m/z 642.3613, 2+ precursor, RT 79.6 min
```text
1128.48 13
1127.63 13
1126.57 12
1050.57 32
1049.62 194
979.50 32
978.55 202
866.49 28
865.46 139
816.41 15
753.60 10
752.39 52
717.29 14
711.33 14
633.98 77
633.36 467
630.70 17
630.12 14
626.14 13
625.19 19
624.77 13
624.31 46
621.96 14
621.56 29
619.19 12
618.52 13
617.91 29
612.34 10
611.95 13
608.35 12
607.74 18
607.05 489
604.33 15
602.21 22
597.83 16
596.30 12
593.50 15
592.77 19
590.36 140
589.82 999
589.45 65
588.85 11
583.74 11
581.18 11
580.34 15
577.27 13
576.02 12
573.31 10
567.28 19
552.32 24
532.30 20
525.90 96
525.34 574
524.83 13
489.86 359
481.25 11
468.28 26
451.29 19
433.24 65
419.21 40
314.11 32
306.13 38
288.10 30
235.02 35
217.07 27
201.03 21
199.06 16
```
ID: (tmtpro)-YVGQILAES (99%)
PTMs: a TMTpro tag on the N-terminus
Monoisotopic mass: 1282.7094 Da
Precursor error: -1.0 ppm
Intensity explained: 28%
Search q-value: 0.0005
Protein: Heat-inducible transcription repressor HrcA (hrcA, A0ABY3WR41)
Location: 330-338
Protein's organism: Streptomyces formicae
Neutral mass: 1282.708 Da
What each peak is: 217.07: y2-H2O | 235.02: y2 | 288.10: y3-H2O | 306.13: y3 | 419.21: y4 | 468.28: b1 | 624.31: b3 | 633.36: parent-H2O++ | 752.39: b4 | 865.46: b5 | 866.49: b5 isotope | 978.55: b6 | 979.50: b6 isotope | 1049.62: b7 | 1050.57: b7 isotope

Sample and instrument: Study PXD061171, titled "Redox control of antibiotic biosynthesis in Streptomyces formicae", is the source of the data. Sample organism: Streptomyces formicae. The sample: material: whole-cell biomass; medium: SFM agar; time: 5 days growth. The peptides come from proteins digested with trypsin. Tandem mass spectra were obtained on Orbitrap Eclipse by means of CID fragmentation. Fragment tolerance: 0.5 m/z.